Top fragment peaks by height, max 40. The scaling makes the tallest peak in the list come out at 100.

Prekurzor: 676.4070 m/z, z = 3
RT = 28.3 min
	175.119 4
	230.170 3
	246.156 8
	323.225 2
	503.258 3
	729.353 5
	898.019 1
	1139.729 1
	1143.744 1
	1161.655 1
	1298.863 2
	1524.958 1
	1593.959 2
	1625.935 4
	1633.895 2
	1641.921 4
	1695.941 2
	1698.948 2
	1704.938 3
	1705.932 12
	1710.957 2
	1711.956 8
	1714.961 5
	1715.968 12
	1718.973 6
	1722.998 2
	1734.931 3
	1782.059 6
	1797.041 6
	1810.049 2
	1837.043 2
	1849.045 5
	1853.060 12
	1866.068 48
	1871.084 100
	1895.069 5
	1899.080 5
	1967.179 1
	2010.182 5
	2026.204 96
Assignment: (+304.21)-EK(+304.21)K(+304.21)PEQEAR (confidence 0.90)
PTMs: a TMTpro tag on the N-terminus, a TMTpro tag on K2 and a TMTpro tag on K3
Monoisotopic mass: 2026.1993 Da
Precursor error: -0.1 ppm
Matched intensity: 8%
Neutral mass: 2026.199 Da
Residues the ladder does not order: P4-E5, Q6-E7
Peak annotations:
- 175.119: y1
- 246.156: y2
- 503.258: y4
- 729.353: y6
- 1161.655: y7
- 1298.863: b3
- 1524.958: b5
- 1593.959: y8
- 1782.059: b7

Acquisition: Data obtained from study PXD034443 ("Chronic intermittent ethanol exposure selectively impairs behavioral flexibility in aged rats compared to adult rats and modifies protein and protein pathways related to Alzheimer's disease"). The sample was obtained from Rattus norvegicus. Sample details: material: hippocampus; time: young adult (8 weeks old at start); tmt mix: ethanol gavage and water gavage rats; fraction: 4. The digestion used trypsin. Spectra were acquired on Q Exactive HF.